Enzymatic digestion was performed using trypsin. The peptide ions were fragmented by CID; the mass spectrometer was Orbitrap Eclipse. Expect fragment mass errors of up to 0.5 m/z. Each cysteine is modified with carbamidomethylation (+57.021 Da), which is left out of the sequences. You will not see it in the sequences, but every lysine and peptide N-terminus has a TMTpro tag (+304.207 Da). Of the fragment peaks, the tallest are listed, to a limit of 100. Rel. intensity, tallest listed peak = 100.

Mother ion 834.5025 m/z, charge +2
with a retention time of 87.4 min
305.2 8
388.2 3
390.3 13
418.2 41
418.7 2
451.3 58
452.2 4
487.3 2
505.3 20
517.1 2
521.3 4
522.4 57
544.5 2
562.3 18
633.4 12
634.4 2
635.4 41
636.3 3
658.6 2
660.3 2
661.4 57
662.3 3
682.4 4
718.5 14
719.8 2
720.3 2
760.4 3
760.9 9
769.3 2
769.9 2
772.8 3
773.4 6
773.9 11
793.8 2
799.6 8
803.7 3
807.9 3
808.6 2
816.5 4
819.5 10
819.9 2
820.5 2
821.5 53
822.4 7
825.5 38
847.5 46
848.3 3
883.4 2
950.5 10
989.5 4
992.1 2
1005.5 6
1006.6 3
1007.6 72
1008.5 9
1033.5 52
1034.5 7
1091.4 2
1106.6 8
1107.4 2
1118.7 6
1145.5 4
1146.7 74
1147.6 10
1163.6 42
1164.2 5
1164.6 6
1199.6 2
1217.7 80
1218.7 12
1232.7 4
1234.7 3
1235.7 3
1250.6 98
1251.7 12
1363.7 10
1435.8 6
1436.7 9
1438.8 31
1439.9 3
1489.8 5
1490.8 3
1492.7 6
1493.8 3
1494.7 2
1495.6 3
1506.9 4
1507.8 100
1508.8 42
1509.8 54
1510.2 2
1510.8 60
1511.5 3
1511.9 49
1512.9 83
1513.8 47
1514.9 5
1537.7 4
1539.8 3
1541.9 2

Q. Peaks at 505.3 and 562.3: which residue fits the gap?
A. They sit 57.0 apart, and that matches glycine (G) (residue mass 57.0).

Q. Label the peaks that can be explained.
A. 451.3 y1 +K, 522.4 y2 +A, 635.4 y3 +L, 821.5 y4 +W, 950.5 y5 +E, 1007.6 y6 +G, 1106.6 y7 +V, 1163.6 y8 +G, 1250.6 y9 +S, 418.2 b1 +L, 505.3 b2 +S, 562.3 b3 +G, 661.4 b4 +V, 718.5 b5 +G, 847.5 b6 +E, 1033.5 b7 +W, 1146.7 b8 +L, 1217.7 b9 +A, 989.5 y6-H2O, 1232.7 y9-H2O, 487.3 b2-H2O, 1199.6 b9-H2O, 390.3 a1, 633.4 a4, 819.5 a6, 1005.5 a7, 1118.7 a8, 825.5 p-H2O²⁺, 452.2 y1 isotope, 636.3 y3 isotope, 662.3 b4 isotope, 822.4 y4 isotope, 848.3 b6 isotope, 1008.5 y6 isotope, 1034.5 b7 isotope, 1107.4 y7 isotope, 1147.6 b8 isotope, 1218.7 b9 isotope, 1251.7 y9 isotope

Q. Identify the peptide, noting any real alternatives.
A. LSGVGEWLAK
Est. probability: 99%

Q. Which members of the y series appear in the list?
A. y1, y2, y3, y4, y5, y6, y7, y8 and y9.